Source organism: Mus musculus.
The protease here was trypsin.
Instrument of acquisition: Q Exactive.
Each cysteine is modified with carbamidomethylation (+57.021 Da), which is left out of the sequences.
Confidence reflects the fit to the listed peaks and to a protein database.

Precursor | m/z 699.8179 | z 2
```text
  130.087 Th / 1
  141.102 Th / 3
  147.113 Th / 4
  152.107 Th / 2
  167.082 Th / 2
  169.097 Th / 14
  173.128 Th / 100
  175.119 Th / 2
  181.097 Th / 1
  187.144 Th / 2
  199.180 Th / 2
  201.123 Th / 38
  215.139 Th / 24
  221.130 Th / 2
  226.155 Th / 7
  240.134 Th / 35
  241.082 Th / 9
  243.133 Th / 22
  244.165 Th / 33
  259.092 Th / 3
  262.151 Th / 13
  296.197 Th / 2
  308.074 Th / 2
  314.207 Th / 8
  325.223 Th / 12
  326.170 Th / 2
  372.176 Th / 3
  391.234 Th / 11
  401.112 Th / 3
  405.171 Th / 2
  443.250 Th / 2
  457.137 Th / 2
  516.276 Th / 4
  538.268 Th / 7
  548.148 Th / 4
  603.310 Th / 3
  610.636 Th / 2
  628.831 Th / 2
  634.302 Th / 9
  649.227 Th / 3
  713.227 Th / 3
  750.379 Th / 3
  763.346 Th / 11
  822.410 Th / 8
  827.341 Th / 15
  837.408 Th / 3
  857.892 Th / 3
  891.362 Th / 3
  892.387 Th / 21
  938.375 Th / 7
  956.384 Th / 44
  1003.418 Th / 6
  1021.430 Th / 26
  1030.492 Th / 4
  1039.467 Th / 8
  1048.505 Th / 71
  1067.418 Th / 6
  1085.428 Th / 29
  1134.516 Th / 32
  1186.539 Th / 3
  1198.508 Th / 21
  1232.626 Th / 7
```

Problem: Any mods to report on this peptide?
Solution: Yes, namely oxidation on M8.

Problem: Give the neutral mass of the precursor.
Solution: From (m/z − 1.00728) × 2 we get 1397.621 Da.

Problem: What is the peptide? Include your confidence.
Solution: SILEEECM(ox)FPK (prob. 0.99)

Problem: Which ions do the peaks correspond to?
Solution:
mz,ion
173.128,a2
956.384,y7
201.123,b2
244.165,y2
1134.516,y9-CH4SO
1085.428,y8
1021.430,y8-CH4SO
215.139,int LE-CO
243.133,int LE
1198.508,y9
892.387,y7-CH4SO
827.341,y6
763.346,y6-CH4SO
391.234,y3
241.082,int EE-H2O
634.302,y5-CH4SO
314.207,b3
938.375,y7-H2O
538.268,y4
226.155,y2-H2O
1067.418,y8-H2O
147.113,y1
259.092,int EE
372.176,int LEE
308.074,int CM(ox)
443.250,b4
405.171,y6-H2O^2
296.197,b3-H2O
130.087,y1-NH3

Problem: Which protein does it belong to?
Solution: Myosin-2 (Myh2, G3UW82), residues 535 to 545; it is shared, with other genes numbering 8.

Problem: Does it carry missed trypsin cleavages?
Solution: None present.

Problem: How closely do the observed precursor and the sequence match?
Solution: Error in ppm: +0.4 (calculated m/z 699.8176).